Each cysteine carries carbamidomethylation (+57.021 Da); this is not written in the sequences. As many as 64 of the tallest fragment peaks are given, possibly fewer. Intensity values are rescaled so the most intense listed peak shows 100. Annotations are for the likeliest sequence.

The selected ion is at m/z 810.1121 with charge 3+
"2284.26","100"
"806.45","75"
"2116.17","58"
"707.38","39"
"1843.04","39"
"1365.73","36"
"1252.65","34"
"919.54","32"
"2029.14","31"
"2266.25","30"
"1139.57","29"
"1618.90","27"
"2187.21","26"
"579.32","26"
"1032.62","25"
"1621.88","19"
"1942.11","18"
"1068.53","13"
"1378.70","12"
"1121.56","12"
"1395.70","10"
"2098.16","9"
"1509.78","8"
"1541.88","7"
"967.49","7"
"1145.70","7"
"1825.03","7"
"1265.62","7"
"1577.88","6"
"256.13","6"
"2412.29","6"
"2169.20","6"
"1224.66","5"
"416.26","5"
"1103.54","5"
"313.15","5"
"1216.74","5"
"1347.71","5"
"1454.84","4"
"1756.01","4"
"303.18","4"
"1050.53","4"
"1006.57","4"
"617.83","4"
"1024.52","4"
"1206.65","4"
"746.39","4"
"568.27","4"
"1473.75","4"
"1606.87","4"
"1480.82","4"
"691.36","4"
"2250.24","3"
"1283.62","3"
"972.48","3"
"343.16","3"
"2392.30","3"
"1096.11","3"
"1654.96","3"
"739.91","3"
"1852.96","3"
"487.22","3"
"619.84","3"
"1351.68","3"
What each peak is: 256.13 [internal-SPA]; 303.18 [y2]; 313.15 [b4]; 343.16 [internal-SPAS]; 416.26 [y3]; 487.22 [b6]; 568.27 [b7-H2O]; 579.32 [y4]; 707.38 [y5]; 746.39 [b16-H2O(2+)]; 806.45 [y6]; 919.54 [y7]; 1032.62 [y8]; 1145.70 [y9]; 1216.74 [y10]; 1265.62 [b14-H2O]; 1283.62 [b14]; 1378.70 [b15-H2O]; 1454.84 [y12]; 1509.78 [b16]; 1541.88 [y13]; 1654.96 [y14]; 1756.01 [y15]; 1825.03 [y16-H2O]; 1843.04 [y16]; 1942.11 [y17]; 2029.14 [y18]; 2098.16 [y19-H2O]; 2116.17 [y19]; 2169.20 [y20-H2O]; 2187.21 [y20]; 2266.25 [y21-H2O]; 2284.26 [y21]
Top hit: GSPASSVSTLSHTAILIVQYLQR, probability 0.99
Mods: none; Theoretical neutral mass: 2427.3122 Da; Precursor error: +0.9 ppm; Explained intensity: 69%; Bonds covered: 19 of 22; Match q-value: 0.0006; Precursor neutral mass: 2427.314 Da; Order not shown by the fragments: G1-S2, H12-T13, Q22-R23

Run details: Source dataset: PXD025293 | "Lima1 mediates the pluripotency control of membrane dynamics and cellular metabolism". Species of origin: Mus musculus. The sample: treatment: proximity-dependent biotinylation of Lima1 interactors; extract: anti-biotin antibody enrichment of biotinylated peptides. The proteins underwent trypsin digestion. The instrument in this experiment was timsTOF Pro. Charge deconvolution was applied to those fragments whose charge was readable.